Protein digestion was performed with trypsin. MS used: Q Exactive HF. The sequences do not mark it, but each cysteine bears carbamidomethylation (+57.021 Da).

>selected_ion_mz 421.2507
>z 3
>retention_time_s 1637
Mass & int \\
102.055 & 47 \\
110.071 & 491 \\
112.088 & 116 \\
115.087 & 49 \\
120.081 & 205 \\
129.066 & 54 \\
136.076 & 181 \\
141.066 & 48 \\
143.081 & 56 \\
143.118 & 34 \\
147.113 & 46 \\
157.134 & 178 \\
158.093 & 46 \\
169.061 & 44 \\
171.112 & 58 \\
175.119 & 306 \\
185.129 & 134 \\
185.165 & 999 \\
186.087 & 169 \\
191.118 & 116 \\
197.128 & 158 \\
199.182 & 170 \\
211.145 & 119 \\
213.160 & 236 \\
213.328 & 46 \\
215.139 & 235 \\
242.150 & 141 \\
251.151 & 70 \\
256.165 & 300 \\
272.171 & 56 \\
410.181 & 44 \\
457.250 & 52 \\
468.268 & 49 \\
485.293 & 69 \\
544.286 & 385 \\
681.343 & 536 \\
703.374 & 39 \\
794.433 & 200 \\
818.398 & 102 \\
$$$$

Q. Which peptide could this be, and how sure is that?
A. IVAALLHSNAPR
Confidence: firm
Close rivals: none

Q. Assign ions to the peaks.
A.
175.119,y1+ +R
272.171,y2+ +P
457.250,y4+ +NA
544.286,y5+ +S
681.343,y6+ +H
794.433,y7+ +L
213.160,b2+ +IV
158.093,y1-NH3+
185.165,a2+
115.087,AA-CO internal
143.081,AA internal
143.118,VA-CO internal
157.134,AL-CO internal
171.112,VA internal
185.129,AL internal
186.087,NA internal
242.150,VAA internal
251.151,LH internal
256.165,AAL internal
410.181,HSNA internal
110.071,imm. H
112.088,imm. R-NH3